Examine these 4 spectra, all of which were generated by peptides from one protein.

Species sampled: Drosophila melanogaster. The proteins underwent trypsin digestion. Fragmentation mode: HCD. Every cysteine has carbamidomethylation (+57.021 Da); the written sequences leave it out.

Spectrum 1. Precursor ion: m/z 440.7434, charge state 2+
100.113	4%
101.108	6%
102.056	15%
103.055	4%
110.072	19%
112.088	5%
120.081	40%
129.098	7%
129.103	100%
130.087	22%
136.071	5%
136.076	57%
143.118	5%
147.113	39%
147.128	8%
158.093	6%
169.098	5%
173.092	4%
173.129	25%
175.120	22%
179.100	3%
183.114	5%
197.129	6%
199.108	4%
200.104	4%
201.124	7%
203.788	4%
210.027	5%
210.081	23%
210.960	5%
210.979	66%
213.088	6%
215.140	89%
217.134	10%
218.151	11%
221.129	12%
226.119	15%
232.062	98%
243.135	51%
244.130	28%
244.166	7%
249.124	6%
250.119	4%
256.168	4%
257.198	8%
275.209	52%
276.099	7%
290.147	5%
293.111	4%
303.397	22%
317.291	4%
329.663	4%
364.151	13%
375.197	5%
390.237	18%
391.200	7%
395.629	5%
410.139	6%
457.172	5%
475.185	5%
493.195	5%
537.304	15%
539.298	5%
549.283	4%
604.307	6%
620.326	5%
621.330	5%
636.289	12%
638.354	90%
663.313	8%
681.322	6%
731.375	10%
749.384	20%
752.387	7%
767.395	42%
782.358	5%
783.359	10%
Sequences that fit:
1. LETFDKK, almost certain
Assignments: 101.108 immonium K, 102.056 immonium E, 120.081 immonium F, 129.103 y1-18, 130.087 y1-17, 147.113 y1, 215.140 a2, 243.135 b2, 257.198 y2-18, 275.209 y2, 364.151 TFD internal, 375.197 y6-18^2, 390.237 y3, 391.200 FDK internal, 493.195 ETFD internal, 537.304 y4, 621.330 y5-17, 638.354 y5, 749.384 y6-18, 767.395 y6

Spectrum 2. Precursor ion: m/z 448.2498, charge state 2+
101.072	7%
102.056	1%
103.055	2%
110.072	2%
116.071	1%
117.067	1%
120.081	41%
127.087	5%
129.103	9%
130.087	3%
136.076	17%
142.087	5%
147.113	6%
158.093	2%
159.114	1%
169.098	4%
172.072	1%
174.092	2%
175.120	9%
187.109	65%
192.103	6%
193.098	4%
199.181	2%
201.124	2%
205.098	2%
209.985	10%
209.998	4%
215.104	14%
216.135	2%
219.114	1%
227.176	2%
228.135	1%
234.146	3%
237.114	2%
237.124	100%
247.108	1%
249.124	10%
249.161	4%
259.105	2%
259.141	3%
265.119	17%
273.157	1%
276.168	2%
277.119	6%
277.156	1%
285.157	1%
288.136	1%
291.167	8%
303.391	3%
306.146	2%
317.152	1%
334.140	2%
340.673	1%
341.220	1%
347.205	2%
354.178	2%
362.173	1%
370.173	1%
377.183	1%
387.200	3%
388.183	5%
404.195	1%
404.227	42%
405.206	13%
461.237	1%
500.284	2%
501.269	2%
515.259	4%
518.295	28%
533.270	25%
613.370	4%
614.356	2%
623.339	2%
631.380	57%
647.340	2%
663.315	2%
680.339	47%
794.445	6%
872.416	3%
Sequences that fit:
1. TYILNGSK, almost certain
Assignments: 129.103 y1-18, 130.087 y1-17, 136.076 immonium Y, 147.113 y1, 172.072 NG internal, 199.181 IL-28 internal, 216.135 y2-18, 227.176 IL internal, 228.135 LN internal, 234.146 y2, 237.124 a2, 247.108 b2-18, 249.161 YI-28 internal, 259.105 NGS internal, 265.119 b2, 273.157 y3-18, 277.156 YI internal, 285.157 LNG internal, 291.167 y3, 341.220 ILN internal, 387.200 y4-18, 388.183 y4-17, 500.284 y5-18, 501.269 y5-17, 518.295 y5, 613.370 y6-18, 614.356 y6-17, 631.380 y6, 794.445 y7
Probable second peptide in the scan: DVFEGATR, 2+, precursor 447.72. Ions: 175.120 y1, 215.104 b2, 276.168 y2, 347.205 y3, 362.173 b3, 404.227 y4, 533.270 y5, 680.339 y6

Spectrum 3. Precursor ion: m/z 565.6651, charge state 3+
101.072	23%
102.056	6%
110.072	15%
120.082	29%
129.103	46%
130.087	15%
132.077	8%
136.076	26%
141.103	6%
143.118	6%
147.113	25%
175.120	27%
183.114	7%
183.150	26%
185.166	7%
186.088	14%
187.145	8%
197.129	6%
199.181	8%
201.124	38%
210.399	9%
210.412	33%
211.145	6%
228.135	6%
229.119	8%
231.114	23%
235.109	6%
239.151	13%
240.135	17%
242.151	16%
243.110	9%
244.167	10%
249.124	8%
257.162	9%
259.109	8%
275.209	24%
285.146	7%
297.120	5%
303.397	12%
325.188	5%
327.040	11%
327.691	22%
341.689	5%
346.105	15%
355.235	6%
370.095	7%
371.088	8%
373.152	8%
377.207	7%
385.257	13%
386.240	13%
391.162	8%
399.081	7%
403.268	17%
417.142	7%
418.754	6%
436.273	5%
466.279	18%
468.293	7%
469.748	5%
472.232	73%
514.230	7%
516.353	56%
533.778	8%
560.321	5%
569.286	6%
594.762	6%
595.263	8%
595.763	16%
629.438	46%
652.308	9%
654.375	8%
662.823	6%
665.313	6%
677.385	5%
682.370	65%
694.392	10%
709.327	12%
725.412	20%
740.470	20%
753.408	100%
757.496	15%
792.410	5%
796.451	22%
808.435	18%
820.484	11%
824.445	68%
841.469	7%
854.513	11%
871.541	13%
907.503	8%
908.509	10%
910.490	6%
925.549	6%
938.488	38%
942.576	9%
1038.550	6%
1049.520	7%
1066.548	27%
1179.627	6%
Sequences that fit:
1. (pyro)-QFGRPLAANQLIQKK, almost certain
Assignments: 101.072 immonium Q, 120.082 immonium F, 129.103 y1-18, 130.087 y1-17, 147.113 y1, 183.150 PL-28 internal, 186.088 AN internal, 211.145 PL internal, 231.114 a2, 242.151 QL internal, 243.110 NQ internal, 257.162 QK internal, 259.109 b2, 275.209 y2, 285.146 b5^2, 341.689 b6^2, 355.235 QLI internal, 377.207 b7^2, 385.257 y3-18, 386.240 y3-17, 403.268 y3, 436.273 y7^2, 469.748 b9^2, 472.232 b4, 516.353 y4, 533.778 b10^2, 569.286 b5, 629.438 y5, 654.375 a6, 682.370 b6, 725.412 a7, 740.470 y6-17, 753.408 b7, 757.496 y6, 796.451 a8, 824.445 b8, 854.513 y7-17, 871.541 y7, 910.490 a9, 925.549 y8-17, 938.488 b9, 942.576 y8, 1038.550 a10, 1049.520 b10-17, 1066.548 b10, 1179.627 b11

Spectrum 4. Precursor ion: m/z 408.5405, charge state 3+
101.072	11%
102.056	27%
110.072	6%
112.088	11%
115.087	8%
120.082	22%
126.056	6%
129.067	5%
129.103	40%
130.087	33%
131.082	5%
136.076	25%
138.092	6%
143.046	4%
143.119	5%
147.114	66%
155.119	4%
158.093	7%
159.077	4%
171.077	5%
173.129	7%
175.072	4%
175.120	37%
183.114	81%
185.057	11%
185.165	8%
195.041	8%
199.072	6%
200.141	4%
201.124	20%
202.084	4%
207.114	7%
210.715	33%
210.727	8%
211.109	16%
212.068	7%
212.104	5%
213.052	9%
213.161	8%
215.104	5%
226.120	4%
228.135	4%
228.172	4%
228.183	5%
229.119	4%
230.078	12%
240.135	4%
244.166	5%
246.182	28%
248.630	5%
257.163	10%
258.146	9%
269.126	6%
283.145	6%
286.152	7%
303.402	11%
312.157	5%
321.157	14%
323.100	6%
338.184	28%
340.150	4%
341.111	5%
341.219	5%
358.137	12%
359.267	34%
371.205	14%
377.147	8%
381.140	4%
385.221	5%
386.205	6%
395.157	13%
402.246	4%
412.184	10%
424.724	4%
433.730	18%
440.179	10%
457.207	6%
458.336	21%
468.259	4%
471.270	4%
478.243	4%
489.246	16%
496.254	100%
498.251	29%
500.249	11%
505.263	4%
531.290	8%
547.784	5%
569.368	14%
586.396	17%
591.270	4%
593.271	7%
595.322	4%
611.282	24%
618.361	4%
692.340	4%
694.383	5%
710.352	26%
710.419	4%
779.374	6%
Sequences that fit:
1. EVERVDSAYR, almost certain
Assignments: 102.056 a1, 112.088 immonium R-17, 136.076 immonium Y, 158.093 y1-17, 175.120 y1, 201.124 a2, 211.109 b2-18, 229.119 b2, 248.630 y4^2, 321.157 y2-17, 338.184 y2, 340.150 b3-18, 371.205 RVD internal, 385.221 VER internal, 424.724 y7-18^2, 433.730 y7^2, 478.243 y4-18, 489.246 y8-18^2, 496.254 y4, 498.251 y8^2, 500.249 ERVD internal, 547.784 y9^2, 593.271 y5-18, 595.322 b5-18, 611.282 y5, 692.340 y6-18, 710.352 y6
Probable second peptide in the scan: DNQVLVK, 2+, precursor 408.24. Ions: 147.114 y1, 230.078 b2, 246.182 y2, 358.137 b3, 359.267 y3, 457.207 b4, 458.336 y4, 586.396 y5

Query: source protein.
glutaryl-CoA dehydrogenase (ETF) (152078_at, Q9VMC6).

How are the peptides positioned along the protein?
LETFDKK (70-76), EVERVDSAYR (110-119), TYILNGSK (184-191), QFGRPLAANQLIQKK (304-318).

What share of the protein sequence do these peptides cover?
40 of 419 residues, which is 10%.